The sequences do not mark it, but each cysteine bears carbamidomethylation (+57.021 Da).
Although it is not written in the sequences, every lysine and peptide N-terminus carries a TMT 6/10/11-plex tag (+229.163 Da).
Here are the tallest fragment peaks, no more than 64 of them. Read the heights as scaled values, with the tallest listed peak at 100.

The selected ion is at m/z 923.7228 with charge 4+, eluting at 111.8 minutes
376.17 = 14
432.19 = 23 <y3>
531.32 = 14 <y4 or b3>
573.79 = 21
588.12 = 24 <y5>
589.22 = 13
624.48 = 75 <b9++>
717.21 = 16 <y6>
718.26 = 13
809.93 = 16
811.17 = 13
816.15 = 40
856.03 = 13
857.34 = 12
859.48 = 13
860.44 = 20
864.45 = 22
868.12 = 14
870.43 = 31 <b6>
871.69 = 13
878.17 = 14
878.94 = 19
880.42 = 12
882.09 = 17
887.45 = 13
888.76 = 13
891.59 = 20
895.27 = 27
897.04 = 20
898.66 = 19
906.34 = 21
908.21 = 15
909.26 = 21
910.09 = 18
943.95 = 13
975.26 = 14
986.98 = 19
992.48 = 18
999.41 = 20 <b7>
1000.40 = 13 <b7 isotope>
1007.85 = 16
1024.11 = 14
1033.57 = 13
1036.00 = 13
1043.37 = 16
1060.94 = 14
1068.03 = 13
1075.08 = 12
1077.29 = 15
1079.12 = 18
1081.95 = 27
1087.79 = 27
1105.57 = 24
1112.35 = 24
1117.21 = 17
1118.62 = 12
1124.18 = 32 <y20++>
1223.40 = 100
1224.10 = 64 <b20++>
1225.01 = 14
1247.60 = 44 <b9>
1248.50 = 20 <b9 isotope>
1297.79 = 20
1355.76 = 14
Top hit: AETPIEEFTPTPAFPALQYLESVDVEGVAWR - 0.90
Share of listed intensity explained: 28% | Bonds covered: 8 of 30 | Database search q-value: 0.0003 | Residues whose order the peaks leave open: A1-E6, F8-T9, P10-T11, P12-L20, E21-V25, G27-V28, A29-R31

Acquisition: The origin of the sample is Sus scrofa domesticus. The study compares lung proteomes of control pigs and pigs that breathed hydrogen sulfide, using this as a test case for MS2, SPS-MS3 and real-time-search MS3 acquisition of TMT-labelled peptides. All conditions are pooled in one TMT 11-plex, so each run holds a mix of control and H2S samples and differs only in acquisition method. Recorded for this sample: material: lung tissue; tmt mix: control and hydrogen sulfide inhalation lung samples; fraction: fraction 4. Enzyme: trypsin. The measurements used Orbitrap Fusion Lumos as the mass spectrometer and CID for fragmentation. Low-resolution MS/MS; allow 0.5 m/z on fragment masses.